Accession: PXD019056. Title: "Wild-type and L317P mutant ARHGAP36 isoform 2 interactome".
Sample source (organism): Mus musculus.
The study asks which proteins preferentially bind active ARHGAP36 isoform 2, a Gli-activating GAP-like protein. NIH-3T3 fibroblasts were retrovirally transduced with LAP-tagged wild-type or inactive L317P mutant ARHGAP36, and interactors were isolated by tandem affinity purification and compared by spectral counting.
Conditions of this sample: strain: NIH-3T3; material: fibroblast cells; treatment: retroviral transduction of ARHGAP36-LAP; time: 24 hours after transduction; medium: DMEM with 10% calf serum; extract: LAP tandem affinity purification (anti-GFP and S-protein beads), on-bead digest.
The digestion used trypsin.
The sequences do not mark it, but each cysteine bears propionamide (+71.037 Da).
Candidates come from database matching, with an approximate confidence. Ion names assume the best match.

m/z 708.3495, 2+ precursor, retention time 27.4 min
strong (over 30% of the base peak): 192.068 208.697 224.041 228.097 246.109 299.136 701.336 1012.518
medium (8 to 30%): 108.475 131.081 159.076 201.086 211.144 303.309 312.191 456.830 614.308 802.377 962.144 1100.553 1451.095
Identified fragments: 701.336 = y6 | 802.377 = y7 | 1012.518 = y9 | 159.076 = b2 | 246.109 = b3 | 614.308 = b7 | 228.097 = b3-H2O | 299.136 = b4-H2O | 131.081 = a2 | 211.144 = int(PL) | 312.191 = int(PLT)
Assignment: SASASPLTPCSAPR (prob. 0.90)
Mods: only the fixed ones
Formula: C58H98N18O21S
Calculated monoisotopic mass: 1414.6875 Da
Cleavages seen: 5 of 13
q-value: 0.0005
Taxon: Mus musculus